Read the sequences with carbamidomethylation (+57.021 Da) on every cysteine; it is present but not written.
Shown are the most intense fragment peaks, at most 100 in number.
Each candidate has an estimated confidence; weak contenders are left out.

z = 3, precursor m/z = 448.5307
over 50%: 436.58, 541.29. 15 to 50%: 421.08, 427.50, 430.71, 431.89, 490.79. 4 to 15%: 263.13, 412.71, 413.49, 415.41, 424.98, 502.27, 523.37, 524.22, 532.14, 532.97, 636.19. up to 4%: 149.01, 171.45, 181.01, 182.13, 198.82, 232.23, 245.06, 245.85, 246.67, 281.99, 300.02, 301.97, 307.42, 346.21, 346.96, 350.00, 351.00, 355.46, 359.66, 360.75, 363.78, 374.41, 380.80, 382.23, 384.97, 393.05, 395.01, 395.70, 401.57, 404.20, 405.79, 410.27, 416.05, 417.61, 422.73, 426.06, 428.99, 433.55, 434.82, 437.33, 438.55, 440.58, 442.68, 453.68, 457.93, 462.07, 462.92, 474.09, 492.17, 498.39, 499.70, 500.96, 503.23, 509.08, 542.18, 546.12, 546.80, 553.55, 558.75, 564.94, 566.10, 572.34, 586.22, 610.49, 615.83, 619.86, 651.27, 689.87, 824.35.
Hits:
1) DM[+15.9949]TGVGMM[+15.9949]DAKR (80%)
2) DM[+15.9949]TGVGM[+15.9949]MDAKR (15%)
Localization is not certain.
Protein: Elongation factor Ts (tsf, A0A2T5IK99) | Organism: Trichococcus patagoniensis | Observed mass: 1342.570 Da
Ion assignments (top candidate):
m/z 263.13: b_2
m/z 412.71: y_7 2+
m/z 421.08: b_4
m/z 490.79: y_9 2+
m/z 532.14: y_10-H2O 2+
m/z 541.29: y_10 2+
m/z 636.19: y_5
m/z 824.35: y_7

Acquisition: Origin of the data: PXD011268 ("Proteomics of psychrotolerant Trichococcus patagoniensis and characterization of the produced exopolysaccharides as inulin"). Material from Trichococcus patagoniensis was analysed. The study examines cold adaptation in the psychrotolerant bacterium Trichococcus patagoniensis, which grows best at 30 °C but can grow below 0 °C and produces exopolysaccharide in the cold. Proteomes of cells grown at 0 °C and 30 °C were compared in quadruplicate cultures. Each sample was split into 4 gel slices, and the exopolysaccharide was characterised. The sample: strain: DSM 18806T; material: cells; treatment: growth at 30 °C; extract: French press lysate, in-gel tryptic digest; fraction: gel slice c. The proteins were cleaved with trypsin. Acquisition details: instrument LTQ Orbitrap, fragmentation CID. Expect fragment mass errors of up to 0.5 m/z.